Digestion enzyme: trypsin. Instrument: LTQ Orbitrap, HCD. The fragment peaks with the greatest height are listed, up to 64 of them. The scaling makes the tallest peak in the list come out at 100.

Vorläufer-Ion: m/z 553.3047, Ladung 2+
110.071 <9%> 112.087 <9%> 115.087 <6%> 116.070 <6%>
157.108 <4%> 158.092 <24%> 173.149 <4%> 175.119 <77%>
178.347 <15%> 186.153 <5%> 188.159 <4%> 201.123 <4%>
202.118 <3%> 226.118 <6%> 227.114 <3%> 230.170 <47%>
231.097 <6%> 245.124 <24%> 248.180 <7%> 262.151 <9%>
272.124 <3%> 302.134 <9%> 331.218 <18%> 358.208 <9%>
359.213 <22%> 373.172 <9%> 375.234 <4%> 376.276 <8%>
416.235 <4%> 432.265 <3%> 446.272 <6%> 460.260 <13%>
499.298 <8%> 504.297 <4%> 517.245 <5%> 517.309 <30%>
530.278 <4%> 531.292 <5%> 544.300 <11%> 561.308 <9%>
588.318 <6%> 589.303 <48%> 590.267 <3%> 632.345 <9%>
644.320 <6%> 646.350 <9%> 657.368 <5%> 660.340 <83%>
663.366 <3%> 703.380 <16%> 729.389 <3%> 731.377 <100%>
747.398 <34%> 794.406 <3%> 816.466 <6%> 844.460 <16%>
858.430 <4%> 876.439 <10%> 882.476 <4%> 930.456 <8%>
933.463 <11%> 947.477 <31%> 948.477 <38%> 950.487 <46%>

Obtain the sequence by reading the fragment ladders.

Precursor m/z 553.3047, charge 2+, neutral mass 1104.595 Da.

For the y series, read from the C-terminus and start from water plus a proton (19.018):
y1 175.119: +156.101 = R
y2 262.151: +87.032 = S
y3 375.234: +113.083 = L/I
y4 446.272: +71.038 = A
y5 517.309: +71.037 = A
y6 646.350: +129.041 = E
y7 747.398: +101.048 = T
Between the last y ion and the whole peptide (MH+): 358.20 = E with the terminal +229.16

In the b series, reading runs from the N-terminus and begins at a proton (1.007):
b1 359.213: +358.206 = E with the terminal +229.16
b2 460.260: +101.047 = T
b3 589.303: +129.043 = E
b4 660.340: +71.037 = A
b5 731.377: +71.037 = A
b6 844.460: +113.083 = L/I
The whole peptide (MH+ - H2O) lies 243.13 above the last b ion, matching a gap that could be R + S

Peptide: (+229.16)-ETEAALSR | calculated mass: 1104.598 Da. The ladders do not distinguish L from I.

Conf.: 99%
Identified fragments: 731.377 is b5; 660.340 is b4; 175.119 is y1; 589.303 is b3; 230.170 is tag ion; 747.398 is y7; 517.309 is y5; 245.124 is y2-NH3; 158.092 is y1-NH3; 359.213 is b1; 331.218 is a1; 844.460 is b6; 703.380 is a5; 460.260 is b2; 544.300 is precursor-H2O(2+); 302.134 is internal TEA; 632.345 is a4; 112.087 is imm. R-NH3; 561.308 is a3; 262.151 is y2; 373.172 is internal TEAA; 358.208 is y3-NH3; 646.350 is y6; 499.298 is y5-H2O; 231.097 is internal TE; 446.272 is y4; 816.466 is a6; 157.108 is y1-H2O; 375.234 is y3; 201.123 is internal LS; 432.265 is a2; 272.124 is internal EAA; 729.389 is y7-H2O